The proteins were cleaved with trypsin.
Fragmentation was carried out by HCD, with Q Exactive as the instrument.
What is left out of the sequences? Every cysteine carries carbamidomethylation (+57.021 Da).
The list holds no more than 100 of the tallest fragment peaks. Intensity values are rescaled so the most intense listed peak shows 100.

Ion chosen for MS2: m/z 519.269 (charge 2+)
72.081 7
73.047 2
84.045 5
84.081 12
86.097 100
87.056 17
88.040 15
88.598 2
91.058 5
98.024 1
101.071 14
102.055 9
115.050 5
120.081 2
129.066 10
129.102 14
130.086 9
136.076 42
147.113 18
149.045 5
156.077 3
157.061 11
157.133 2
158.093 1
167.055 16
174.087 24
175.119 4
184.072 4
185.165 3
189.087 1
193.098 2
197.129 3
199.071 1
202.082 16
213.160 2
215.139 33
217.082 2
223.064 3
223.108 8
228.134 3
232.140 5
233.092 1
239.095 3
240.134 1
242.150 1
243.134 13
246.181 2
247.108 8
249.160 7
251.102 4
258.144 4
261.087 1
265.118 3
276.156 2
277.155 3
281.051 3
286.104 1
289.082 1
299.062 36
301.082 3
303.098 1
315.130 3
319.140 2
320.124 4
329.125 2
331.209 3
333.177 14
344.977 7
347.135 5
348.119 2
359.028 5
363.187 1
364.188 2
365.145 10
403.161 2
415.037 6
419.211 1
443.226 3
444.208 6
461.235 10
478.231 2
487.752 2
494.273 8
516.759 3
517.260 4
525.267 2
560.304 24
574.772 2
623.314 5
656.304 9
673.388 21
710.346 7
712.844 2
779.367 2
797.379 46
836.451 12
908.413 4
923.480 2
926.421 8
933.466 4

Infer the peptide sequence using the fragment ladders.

From precursor m/z 519.269 and charge 2+, the neutral mass comes to 1036.523 Da.

Stepping through the y ions from the C-terminus, beginning from water plus a proton (19.018):
y1 147.113: +128.095 = K
y2 276.156: +129.043 = E
y3 333.177: +57.021 = G
y4 461.235: +128.058 = Q
y5 560.304: +99.069 = V
y6 673.388: +113.084 = L/I
y7 836.451: +163.063 = Y
y8 923.480: +87.029 = S
Step from the final y ion to the whole peptide (MH+): 114.05 = N

The b ladder begins at 1.007 (a proton) and is read from the N-terminus:
b2 202.082: +201.075 = a gap that could be N + S
b3 365.145: +163.063 = Y
b4 478.231: +113.086 = L/I

It matches NSYIVQGEK, which is 1036.519 Da by calculation. Caveat: nothing in these steps tells L from I.

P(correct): 99%
Assignments: 72.08 V immonium, 84.05 E-H2O immonium, 84.08 K-NH3 immonium, 86.10 L/I immonium, 87.06 a1, 101.07 Q immonium, 102.06 E immonium, 129.10 y1-H2O, 130.09 y1-NH3, 136.08 Y immonium, 147.11 y1, 174.09 a2, 184.07 b2-H2O, 185.17 internal IV-CO, 202.08 b2, 213.16 internal IV, 223.11 internal SY-CO, 228.13 internal VQ, 233.09 internal SY-H2O, 249.16 internal YI-CO, 251.10 internal SY, 258.14 y2-H2O, 276.16 y2, 277.16 internal YI, 315.13 internal QGE, 333.18 y3, 347.14 b3-H2O, 348.12 b3-NH3, 364.19 internal SYI, 365.15 b3, 443.23 y4-H2O, 444.21 y4-NH3, 461.24 y4, 478.23 b4, 560.30 y5, 673.39 y6, 836.45 y7, 923.48 y8